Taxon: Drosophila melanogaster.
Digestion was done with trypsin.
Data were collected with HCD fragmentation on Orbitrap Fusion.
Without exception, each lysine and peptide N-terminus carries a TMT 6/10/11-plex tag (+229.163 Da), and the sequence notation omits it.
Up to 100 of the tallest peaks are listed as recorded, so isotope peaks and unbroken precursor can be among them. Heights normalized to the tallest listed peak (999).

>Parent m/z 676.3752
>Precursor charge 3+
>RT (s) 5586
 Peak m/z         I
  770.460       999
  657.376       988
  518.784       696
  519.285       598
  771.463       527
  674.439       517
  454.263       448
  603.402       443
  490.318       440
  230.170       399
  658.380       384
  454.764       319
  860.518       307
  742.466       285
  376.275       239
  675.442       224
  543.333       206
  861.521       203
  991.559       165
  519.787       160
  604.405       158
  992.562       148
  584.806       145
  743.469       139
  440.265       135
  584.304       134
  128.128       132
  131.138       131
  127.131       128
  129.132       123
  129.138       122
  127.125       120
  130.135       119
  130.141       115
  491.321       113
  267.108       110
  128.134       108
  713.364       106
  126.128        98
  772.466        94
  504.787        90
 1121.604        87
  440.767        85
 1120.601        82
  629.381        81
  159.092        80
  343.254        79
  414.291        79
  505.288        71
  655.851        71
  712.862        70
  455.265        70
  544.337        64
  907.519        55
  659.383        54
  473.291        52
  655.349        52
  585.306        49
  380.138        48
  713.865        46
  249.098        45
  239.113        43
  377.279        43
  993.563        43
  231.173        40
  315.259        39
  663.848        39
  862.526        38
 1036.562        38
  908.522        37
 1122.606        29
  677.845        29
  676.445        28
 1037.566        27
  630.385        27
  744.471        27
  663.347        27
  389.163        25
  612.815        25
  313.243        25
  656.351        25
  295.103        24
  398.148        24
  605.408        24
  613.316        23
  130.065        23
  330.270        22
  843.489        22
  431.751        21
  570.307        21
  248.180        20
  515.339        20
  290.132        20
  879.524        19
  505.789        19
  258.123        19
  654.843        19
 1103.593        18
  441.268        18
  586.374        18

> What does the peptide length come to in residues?
The peptide has 13 residues.

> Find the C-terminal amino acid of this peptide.
Lysine (K)

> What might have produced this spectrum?
LAENIHEMWALNK (firm)

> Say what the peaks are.
376.28 is y1, 490.32 is y2, 603.40 is y3, 674.44 is y4, 860.52 is y5, 991.56 is y6, 1120.60 is y7, 343.25 is b1, 414.29 is b2, 543.33 is b3, 657.38 is b4, 770.46 is b5, 907.52 is b6, 454.26 is b6^2, 1036.56 is b7, 518.78 is b7^2, 584.30 is b8^2, 712.86 is b10^2, 473.29 is y2-NH3, 586.37 is y3-NH3, 843.49 is y5-NH3, 315.26 is a1, 515.34 is a3, 629.38 is a4, 742.47 is a5, 879.52 is a6, 239.11 is int. HE-CO, 249.10 is int. HE-H2O, 258.12 is int. WA, 267.11 is int. HE, 380.14 is int. HEM-H2O, 389.16 is int. MWA, 398.15 is int. HEM, 159.09 is immonium W, 230.17 is tag ion, 126.13 is reporter, 127.13 is reporter, 127.13 is reporter, 128.13 is reporter, 128.13 is reporter, 129.13 is reporter, 129.14 is reporter, 130.14 is reporter, 130.14 is reporter, 131.14 is reporter, 231.17 is tag ion M+1, 377.28 is y1 M+1, 454.76 is b6^2 M+1, 455.27 is b6^2 M+2, 491.32 is y2 M+1, 519.29 is b7^2 M+1, 519.79 is b7^2 M+2, 544.34 is b3 M+1, 584.81 is b8^2 M+1, 585.31 is b8^2 M+2, 604.41 is y3 M+1, 605.41 is y3 M+2, 630.39 is a4 M+1, 658.38 is b4 M+1, 659.38 is b4 M+2, 675.44 is y4 M+1, 676.45 is y4 M+2, 713.36 is b10^2 M+1, 713.87 is b10^2 M+2, 743.47 is a5 M+1, 744.47 is a5 M+2, 771.46 is b5 M+1, 772.47 is b5 M+2, 861.52 is y5 M+1, 862.53 is y5 M+2, 908.52 is b6 M+1, 992.56 is y6 M+1, 993.56 is y6 M+2, 1037.57 is b7 M+1, 1121.60 is y7 M+1, 1122.61 is y7 M+2

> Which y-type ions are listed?
y1, y2, y3, y4, y5, y6 and y7.

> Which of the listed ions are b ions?
b1, b2, b3, b4, b5, b6, b7, b8 and b10.

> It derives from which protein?
Ryanodine receptor (RyR, Q24498), residues 877 to 889.

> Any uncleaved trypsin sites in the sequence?
No missed cleavages.